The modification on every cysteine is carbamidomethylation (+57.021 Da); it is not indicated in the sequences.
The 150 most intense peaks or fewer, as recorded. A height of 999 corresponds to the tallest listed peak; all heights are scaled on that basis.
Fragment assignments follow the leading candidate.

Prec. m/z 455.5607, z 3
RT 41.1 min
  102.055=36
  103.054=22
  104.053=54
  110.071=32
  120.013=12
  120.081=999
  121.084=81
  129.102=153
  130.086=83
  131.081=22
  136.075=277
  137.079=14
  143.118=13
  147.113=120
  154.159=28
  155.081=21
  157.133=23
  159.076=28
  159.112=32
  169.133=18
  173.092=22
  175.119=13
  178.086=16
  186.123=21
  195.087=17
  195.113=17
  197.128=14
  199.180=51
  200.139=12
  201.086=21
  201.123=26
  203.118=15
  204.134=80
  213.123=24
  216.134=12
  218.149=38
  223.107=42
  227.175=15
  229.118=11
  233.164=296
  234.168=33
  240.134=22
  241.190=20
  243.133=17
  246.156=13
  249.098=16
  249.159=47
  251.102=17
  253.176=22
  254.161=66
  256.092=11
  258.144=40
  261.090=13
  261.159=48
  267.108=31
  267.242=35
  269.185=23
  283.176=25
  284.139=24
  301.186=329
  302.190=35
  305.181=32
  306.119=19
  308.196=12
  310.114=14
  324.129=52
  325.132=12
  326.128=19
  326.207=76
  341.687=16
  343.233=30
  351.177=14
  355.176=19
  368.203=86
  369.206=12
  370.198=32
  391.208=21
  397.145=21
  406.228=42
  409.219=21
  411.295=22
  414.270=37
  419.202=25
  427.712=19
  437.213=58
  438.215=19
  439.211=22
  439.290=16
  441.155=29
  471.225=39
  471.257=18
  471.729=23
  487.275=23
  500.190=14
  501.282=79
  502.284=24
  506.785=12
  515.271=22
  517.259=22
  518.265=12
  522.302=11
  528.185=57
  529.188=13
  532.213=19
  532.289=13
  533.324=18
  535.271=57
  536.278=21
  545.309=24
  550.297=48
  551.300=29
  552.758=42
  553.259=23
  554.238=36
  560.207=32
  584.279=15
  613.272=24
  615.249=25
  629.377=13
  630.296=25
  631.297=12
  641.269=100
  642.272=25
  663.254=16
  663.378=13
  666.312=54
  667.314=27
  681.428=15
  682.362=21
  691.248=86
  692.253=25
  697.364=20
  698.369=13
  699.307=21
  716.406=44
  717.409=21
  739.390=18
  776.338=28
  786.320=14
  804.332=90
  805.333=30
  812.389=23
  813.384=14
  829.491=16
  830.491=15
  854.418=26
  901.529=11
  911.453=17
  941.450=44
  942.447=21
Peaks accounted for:
  147.113 y1 +K
  204.134 y2 +G
  301.186 y3 +P
  414.270 y4 +I
  545.309 y5 +M
  682.362 y6 +H
  341.687 y6++
  739.390 y7 +G
  370.198 y7++
  854.418 y8 +D
  427.712 y8++
  941.450 y9 +S
  471.225 y9++
  552.758 y10++ +Y
  261.159 b2 +FL
  129.102 y1-H2O
  130.086 y1-NH3
  186.123 y2-H2O
  283.176 y3-H2O
  419.202 y8-NH3++
  233.164 a2
  155.081 PG internal
  195.087 GH internal
  223.107 YS-CO internal
  251.102 YS internal
  310.114 DGH internal
  326.128 GHM internal
  397.145 SDGH internal
  439.211 GHMI internal
  441.155 DGHM internal
  104.053 imm M
  110.071 imm H
  120.081 imm F
  136.075 imm Y
  121.084 imm F iso1
  137.079 imm Y iso1
  234.168 a2 iso1
  302.190 y3 iso1
  471.729 y9++ iso1
  553.259 y10++ iso1
  942.447 y9 iso1
Peptide: FLYSDGHMIPGK (99%)
Chemical formula: C63H93N15O17S | Precursor mass error: +0.6 ppm | Bonds covered: 10 of 11 | Protein match: Natterin-4-like (LOC116306141, A0A6P8IY19) | Precursor neutral mass: 1363.660 Da | Order taken from the database: F1-L2
Another precursor seems to contribute: RPNFDSAEALSKPWAK, charge 4, m/z 454.99; its peaks: y2 218.149, b2 254.161, b3 368.203, y4 501.282, b4 515.271, y5 629.377, b5 630.296, y6 716.406, y7 829.491

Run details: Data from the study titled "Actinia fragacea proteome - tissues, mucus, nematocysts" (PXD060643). The sample was prepared from Actinia fragacea. Recorded for this sample: material: nematocysts; extract: SDT buffer protein extract, trypsin digest. The proteins underwent trypsin digestion. Recorded on Q Exactive HF.